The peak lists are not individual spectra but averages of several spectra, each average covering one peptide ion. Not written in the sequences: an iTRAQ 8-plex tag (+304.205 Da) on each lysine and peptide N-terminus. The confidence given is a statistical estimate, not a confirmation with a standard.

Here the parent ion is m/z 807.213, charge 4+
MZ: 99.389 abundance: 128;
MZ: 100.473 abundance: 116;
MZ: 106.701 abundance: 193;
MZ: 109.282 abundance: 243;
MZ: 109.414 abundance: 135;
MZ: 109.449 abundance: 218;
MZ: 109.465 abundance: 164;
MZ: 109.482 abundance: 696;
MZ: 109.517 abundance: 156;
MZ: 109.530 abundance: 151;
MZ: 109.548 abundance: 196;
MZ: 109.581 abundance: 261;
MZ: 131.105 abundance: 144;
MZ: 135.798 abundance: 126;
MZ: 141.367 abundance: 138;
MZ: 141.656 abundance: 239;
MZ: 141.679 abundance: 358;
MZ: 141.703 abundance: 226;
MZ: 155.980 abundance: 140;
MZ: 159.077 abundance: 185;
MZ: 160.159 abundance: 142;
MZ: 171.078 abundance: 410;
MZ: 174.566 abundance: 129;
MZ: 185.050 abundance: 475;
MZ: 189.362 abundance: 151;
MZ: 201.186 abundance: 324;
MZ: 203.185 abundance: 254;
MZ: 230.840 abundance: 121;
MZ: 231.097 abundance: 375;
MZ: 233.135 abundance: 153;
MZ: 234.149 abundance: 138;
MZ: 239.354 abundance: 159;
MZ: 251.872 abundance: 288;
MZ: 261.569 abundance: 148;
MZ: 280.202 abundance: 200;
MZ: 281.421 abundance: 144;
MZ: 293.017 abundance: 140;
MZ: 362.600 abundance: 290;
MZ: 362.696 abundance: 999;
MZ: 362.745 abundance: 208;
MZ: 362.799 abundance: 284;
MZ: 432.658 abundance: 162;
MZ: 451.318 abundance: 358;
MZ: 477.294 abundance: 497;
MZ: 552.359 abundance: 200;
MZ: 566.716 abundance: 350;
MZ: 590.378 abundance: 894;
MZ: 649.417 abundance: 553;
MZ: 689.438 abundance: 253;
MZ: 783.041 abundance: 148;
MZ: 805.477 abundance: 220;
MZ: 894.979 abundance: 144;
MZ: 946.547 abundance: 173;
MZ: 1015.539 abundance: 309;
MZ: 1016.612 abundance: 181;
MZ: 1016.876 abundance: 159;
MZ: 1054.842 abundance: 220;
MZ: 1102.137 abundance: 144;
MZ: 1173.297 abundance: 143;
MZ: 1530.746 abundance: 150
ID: TALVDAASVSSLLTTTEAVVTEIPTK
Match probability: 90%
Modified residues: only the fixed ones
Elemental formula: C128[13C]14H245N33[15N]2O48
Intensity explained: 20%
Bond coverage: 7 of 25
From protein: Chaperonin CPN60-like 1, mitochondrial (At2g33210, Q8L7B5)
Organism: Arabidopsis thaliana
Residues whose order the peaks leave open: T1-A2, D5-A7, S8-I23
Fragment matches:
m/z 451.318: y(1)+
m/z 477.294: b(2)+
m/z 552.359: y(2)+
m/z 590.378: b(3)+
m/z 649.417: y(3)+
m/z 689.438: b(4)+
m/z 946.547: b(7)+

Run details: The sample derives from Arabidopsis thaliana. Tandem mass spectra were obtained by HCD.